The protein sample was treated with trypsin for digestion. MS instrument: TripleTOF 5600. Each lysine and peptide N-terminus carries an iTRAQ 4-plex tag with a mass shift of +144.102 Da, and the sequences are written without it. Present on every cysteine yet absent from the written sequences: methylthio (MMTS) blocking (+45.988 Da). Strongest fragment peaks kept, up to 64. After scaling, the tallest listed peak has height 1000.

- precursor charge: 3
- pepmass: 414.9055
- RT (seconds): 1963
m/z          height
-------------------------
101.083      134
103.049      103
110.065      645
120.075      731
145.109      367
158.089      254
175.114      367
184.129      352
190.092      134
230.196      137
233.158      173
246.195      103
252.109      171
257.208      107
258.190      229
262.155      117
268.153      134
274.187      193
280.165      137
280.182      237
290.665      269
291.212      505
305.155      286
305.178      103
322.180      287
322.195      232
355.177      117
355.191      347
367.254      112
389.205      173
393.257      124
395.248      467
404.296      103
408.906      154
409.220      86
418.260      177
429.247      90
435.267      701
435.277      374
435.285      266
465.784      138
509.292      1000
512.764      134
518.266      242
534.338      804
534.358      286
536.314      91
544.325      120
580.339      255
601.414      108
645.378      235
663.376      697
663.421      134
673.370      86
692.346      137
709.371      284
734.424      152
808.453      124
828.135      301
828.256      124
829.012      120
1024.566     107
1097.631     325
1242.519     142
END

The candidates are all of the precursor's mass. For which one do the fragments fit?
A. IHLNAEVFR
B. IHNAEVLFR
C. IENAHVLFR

B
In terms of matched b and y ions, the counts are 2 for A, 12 for B and 6 for C.

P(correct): 99%
Ions assigned:
145.109  tag ion
158.089  y1-17
175.114  y1
230.196  a1
258.190  b1
290.665  b4^2+
305.155  y2-17
322.180  y2
355.191  b5^2+
367.254  a2
395.248  b2
408.906  parent-18^3+
435.267  y3
509.292  b3
534.338  y4
580.339  b4
645.378  y5-18
663.376  y5
692.346  b5-17
709.371  b5
734.424  y6
808.453  b6